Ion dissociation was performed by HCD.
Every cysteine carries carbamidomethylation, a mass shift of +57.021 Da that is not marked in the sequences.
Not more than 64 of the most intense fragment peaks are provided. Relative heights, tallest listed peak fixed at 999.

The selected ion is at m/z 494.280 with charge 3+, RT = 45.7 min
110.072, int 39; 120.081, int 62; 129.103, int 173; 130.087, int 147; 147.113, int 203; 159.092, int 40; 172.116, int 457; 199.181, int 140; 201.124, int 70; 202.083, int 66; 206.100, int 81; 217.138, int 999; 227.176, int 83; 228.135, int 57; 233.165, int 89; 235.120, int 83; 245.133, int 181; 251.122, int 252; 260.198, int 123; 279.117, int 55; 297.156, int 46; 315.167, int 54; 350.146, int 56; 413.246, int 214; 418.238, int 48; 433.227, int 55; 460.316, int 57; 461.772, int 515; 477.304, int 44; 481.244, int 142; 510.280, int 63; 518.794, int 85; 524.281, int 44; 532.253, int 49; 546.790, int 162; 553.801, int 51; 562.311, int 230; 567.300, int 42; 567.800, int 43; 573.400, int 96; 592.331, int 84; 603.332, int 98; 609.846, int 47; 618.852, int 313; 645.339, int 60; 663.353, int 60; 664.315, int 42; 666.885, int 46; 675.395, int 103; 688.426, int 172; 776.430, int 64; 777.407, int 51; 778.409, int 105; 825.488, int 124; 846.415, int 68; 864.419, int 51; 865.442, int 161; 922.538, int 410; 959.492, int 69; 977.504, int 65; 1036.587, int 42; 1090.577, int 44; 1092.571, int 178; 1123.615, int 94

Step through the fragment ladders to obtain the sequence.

A precursor at m/z 494.280 with charge 3+ means a neutral mass of 1479.818 Da.

The y-ion series, read from the C-terminus, with a start of 19.018 (water plus a proton):
y1 147.113: +128.095 = K
y2 260.198: +113.085 = L/I
y4 460.316: +200.118 = a gap (could be L/I + S, or T + V, in either order)
y5 573.400: +113.084 = L/I
y6 688.426: +115.026 = D
y7 825.488: +137.062 = H
y8 922.538: +97.050 = P
y9 1036.587: +114.049 = N
y10 1123.615: +87.028 = S
Gap between the last y ion and the whole peptide (MH+): 357.21 = residues not identified by this step

Putting the steps together: [357.21 Da]SNPHDL[200.118 Da]LK. This is not a full sequence. L stands for leucine or isoleucine, which have the same mass.

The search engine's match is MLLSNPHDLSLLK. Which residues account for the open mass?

MLL accounts for the 357.21 gap (calc. 357.209).
SL accounts for the 200.118 gap (calc. 200.116).
The peptide's calculated mass is 1479.812 Da.

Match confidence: almost certain
Assigned peaks:
* 110.07 = H immonium
* 129.10 = y1-H2O
* 130.09 = y1-NH3
* 147.11 = y1
* 199.18 = internal LL-CO
* 201.12 = internal LS
* 202.08 = internal SN
* 217.14 = a2
* 227.18 = internal LL
* 235.12 = internal PH
* 245.13 = b2
* 260.20 = y2
* 297.16 = internal LSN-H2O
* 315.17 = internal LSN
* 350.15 = internal PHD
* 413.25 = y7++
* 460.32 = y4
* 461.77 = y8++
* 510.28 = y9-NH3++
* 518.79 = y9++
* 553.80 = y10-NH3++
* 562.31 = y10++
* 573.40 = y5
* 609.85 = y11-H2O++
* 618.85 = y11++
* 666.89 = y12-NH3++
* 675.40 = y12++
* 688.43 = y6
* 825.49 = y7
* 922.54 = y8
* 1036.59 = y9
* 1123.62 = y10